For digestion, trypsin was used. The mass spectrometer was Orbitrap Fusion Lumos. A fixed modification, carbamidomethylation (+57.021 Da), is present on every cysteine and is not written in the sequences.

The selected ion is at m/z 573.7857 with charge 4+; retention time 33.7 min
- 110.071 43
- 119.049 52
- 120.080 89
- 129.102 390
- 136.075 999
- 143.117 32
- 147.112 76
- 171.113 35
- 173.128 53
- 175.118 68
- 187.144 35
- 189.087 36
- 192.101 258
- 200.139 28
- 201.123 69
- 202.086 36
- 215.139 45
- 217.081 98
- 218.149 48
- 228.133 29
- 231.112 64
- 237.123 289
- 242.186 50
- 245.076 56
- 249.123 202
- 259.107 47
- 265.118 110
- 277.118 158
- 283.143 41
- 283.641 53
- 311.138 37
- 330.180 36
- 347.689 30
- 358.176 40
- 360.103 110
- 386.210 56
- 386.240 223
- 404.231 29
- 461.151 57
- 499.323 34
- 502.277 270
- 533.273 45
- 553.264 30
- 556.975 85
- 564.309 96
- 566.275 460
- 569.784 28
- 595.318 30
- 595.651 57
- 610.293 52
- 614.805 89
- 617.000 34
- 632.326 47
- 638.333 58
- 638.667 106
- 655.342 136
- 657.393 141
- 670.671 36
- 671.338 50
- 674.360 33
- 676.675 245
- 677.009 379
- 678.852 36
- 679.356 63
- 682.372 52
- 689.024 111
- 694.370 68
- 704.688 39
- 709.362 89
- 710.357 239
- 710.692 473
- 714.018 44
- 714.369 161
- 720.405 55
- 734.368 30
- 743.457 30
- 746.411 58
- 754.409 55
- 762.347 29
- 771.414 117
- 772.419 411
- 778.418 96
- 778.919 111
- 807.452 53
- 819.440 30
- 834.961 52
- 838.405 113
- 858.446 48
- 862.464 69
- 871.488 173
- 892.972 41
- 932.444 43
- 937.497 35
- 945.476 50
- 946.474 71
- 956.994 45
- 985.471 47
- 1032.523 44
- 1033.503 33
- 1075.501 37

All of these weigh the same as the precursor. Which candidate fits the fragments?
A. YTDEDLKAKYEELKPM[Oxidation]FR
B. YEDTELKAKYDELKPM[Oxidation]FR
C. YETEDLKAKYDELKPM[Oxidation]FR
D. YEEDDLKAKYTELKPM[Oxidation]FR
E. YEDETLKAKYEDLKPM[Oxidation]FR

A = YTDEDLKAKYEELKPM[Oxidation]FR.

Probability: 0.99
Fragment matches: 120.08 -> F immonium; 136.08 -> Y immonium; 175.12 -> y1; 237.12 -> a2; 265.12 -> b2; 283.64 -> y4^2+; 347.69 -> y5^2+; 360.10 -> int(DED); 404.23 -> y6^2+; 461.15 -> int(TDED); 502.28 -> y4-64; 533.27 -> y8^2+; 556.98 -> y13^3+; 566.28 -> y4; 595.32 -> y14^3+; 595.65 -> y14^3+ isotope; 614.81 -> y9^2+; 638.33 -> y15^3+; 638.67 -> y15^3+ isotope; 676.68 -> y16^3+; 677.01 -> y16^3+ isotope; 678.85 -> y10^2+; 682.37 -> y11-64^2+; 694.37 -> y5; 710.36 -> y17^3+; 710.69 -> y17^3+ isotope; 714.37 -> y11^2+; 743.46 -> y6-64; 778.42 -> y12^2+; 778.92 -> y12^2+ isotope; 807.45 -> y6; 834.96 -> y13^2+; 956.99 -> y15^2+
Another precursor seems to contribute: EFVDGTLPAAK (2+, m/z 574.30): 147.11 -> y1; 218.15 -> y2; 277.12 -> b2; 386.24 -> y4; 499.32 -> y5; 657.39 -> y7; 772.42 -> y8; 871.49 -> y9